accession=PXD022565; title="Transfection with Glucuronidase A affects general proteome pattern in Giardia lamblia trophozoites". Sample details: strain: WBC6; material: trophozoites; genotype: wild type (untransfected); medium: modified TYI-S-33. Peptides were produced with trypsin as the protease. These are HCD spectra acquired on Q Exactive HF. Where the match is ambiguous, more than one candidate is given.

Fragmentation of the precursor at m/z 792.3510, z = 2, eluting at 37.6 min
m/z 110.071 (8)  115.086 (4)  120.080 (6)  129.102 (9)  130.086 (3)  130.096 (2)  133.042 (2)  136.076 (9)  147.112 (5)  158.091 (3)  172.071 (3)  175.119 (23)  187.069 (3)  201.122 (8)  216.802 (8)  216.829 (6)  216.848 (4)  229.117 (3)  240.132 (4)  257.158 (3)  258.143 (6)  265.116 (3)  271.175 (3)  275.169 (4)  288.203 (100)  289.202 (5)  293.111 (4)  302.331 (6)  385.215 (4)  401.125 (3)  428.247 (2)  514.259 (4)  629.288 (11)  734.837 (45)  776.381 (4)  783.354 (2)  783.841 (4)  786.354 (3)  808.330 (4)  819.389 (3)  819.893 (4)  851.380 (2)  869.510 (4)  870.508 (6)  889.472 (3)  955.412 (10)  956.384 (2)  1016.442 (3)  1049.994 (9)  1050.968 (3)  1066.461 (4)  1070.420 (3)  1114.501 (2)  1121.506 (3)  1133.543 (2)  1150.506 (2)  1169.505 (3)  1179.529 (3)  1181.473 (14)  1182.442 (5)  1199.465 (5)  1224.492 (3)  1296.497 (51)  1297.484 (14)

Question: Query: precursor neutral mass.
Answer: Neutral mass = 2 × (m/z − 1.00728) = 1582.687 Da.

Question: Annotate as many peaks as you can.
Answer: 175.119: y1 +R, 288.203: y2 +I, 808.330: y7, 955.412: y8 +F, 1070.420: y9 +D, 1199.465: y10 +E, 734.837: y12^2+ +LR, 229.117: b2 +DL, 385.215: b3 +R, 514.259: b4 +E, 629.288: b5 +D, 1181.473: b10, 1296.497: b11 +D, 158.091: y1-17, 271.175: y2-17, 1182.442: y10-17, 201.122: a2, 783.354: precursor-18^2+, 783.841: precursor-17^2+, 120.080: immonium F, 133.042: immonium C(cam)

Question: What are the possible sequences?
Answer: DLREDFC[Carbamidomethyl]GGMDIR
Conf.: almost certain, 99%